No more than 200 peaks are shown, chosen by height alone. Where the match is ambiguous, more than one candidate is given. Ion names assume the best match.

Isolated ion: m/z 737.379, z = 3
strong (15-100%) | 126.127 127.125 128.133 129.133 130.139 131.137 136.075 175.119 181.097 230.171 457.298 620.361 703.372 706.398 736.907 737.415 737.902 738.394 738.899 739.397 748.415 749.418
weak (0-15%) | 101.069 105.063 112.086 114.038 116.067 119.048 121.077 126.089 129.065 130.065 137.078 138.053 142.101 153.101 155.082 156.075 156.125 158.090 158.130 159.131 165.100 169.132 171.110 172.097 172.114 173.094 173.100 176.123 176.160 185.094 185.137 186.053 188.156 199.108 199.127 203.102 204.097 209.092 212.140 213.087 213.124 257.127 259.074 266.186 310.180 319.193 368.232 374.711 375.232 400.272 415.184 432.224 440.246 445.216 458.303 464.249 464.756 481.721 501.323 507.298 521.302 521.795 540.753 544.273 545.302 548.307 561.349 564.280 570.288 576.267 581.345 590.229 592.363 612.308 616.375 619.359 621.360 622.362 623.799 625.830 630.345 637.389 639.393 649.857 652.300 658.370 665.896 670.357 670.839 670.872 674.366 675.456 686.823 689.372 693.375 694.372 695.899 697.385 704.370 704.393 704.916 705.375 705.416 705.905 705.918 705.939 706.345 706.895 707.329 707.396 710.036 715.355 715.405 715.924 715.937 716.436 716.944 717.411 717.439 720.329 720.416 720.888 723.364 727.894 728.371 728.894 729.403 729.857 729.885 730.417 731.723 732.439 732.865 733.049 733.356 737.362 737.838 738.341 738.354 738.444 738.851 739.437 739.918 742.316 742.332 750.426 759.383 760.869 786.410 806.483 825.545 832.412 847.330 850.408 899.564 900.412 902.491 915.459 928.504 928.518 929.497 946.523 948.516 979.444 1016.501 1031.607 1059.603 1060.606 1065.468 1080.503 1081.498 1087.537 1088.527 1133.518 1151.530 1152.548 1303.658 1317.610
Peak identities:
175.119 → y1 +R
432.224 → y3 +QE
545.302 → y4 +L
703.372 → y6 +GT
850.408 → y7 +M[+15.9949]
979.444 → y8 +E
1080.503 → y9 +T
540.753 → y9++
1151.530 → y10 +A
576.267 → y10++
400.272 → b2 +[+229.1629]-AV
457.298 → b3 +G
620.361 → b4 +Y
748.415 → b5 +Q
946.523 → b7 +PT
1059.603 → b8 +L
158.090 → y1-NH3
786.410 → y7-CH4SO
832.412 → y7-H2O
481.721 → y8-NH3++
1016.501 → y9-CH4SO
1087.537 → y10-CH4SO
1133.518 → y10-H2O
544.273 → y10-CH4SO++
623.799 → y11-H2O++
723.364 → y13-NH3++
730.417 → b5-H2O
928.504 → b7-H2O
929.497 → b7-NH3
592.363 → a4
1031.607 → a8
181.097 → int(PT-H2O)
199.108 → int(PT)
112.086 → R-NH3 immonium
136.075 → Y immonium
230.171 → cleaved tag
126.127 → reporter ion
127.125 → reporter ion
128.133 → reporter ion
129.133 → reporter ion
130.139 → reporter ion
131.137 → reporter ion
137.078 → Y immonium M+1
176.123 → y1 M+1
458.303 → b3 M+1
621.360 → b4 M+1
622.362 → b4 M+2
704.370 → y6 M+1
705.375 → y6 M+2
749.418 → b5 M+1
750.426 → b5 M+2
1060.606 → b8 M+1
Leading candidate: [+229.1629]-AVGYQPTLATEM[+15.9949]GTLQER (prob. 0.99)
Calculated mass: 2209.1252 Da | From protein: ATP synthase subunit beta, chloroplastic (atpB, A0A0S2IDH6) | Location: 285-302 | Measured neutral mass: 2209.115 Da | Residues whose order the peaks leave open: A1-V2, P6-T7, G13-T14, Q16-E17

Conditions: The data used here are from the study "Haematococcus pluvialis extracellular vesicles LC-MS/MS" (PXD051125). Enzyme: trypsin.